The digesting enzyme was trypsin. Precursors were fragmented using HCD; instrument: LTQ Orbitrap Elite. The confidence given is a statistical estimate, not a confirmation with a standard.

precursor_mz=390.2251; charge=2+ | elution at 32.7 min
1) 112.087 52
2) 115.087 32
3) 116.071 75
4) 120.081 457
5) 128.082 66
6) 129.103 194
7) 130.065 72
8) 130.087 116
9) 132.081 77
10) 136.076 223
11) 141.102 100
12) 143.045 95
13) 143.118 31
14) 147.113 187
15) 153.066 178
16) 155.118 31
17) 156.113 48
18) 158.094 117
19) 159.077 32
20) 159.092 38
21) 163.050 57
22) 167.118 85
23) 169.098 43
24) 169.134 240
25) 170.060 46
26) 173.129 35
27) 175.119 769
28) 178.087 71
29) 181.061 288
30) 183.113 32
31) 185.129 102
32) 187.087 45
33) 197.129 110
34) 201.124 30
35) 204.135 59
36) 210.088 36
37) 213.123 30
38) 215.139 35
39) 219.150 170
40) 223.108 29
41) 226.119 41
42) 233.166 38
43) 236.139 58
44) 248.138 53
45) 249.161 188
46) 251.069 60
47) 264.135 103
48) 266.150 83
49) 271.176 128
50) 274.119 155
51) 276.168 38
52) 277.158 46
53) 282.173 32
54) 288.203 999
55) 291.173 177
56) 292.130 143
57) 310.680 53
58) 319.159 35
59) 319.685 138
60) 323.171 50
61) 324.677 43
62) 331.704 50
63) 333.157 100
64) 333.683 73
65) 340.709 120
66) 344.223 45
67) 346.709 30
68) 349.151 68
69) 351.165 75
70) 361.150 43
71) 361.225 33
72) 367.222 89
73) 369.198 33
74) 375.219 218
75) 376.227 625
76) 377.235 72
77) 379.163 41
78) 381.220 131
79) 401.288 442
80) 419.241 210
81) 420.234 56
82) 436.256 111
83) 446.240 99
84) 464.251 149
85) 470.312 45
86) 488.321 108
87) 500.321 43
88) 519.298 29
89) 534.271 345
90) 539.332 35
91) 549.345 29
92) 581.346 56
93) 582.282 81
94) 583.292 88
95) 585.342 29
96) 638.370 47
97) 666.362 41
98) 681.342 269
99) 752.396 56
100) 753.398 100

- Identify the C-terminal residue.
  It is arginine (R).

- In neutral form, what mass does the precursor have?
  By the relation M = (m/z − 1.00728) × 2, M is 778.436 Da.

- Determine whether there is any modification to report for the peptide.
  No, none to report.

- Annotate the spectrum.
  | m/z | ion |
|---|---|
| 175.12 | y1 |
| 288.20 | y2 |
| 401.29 | y3 |
| 488.32 | y4 |
| 292.13 | b3 |
| 379.16 | b4 |
| 158.09 | y1-NH3 |
| 271.18 | y2-NH3 |
| 470.31 | y4-H2O |
| 274.12 | b3-H2O |
| 361.15 | b4-H2O |
| 264.14 | a3 |
| 351.17 | a4 |
| 381.22 | prec-H2O^2 |
| 112.09 | immonium R-NH3 |
| 136.08 | immonium Y |

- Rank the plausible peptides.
  AGYSLLR, 85%

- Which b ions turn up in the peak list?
  b3 and b4.

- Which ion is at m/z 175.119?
  The peak at m/z 175.119 belongs to y1, i.e. the last residue (R), charge 1+.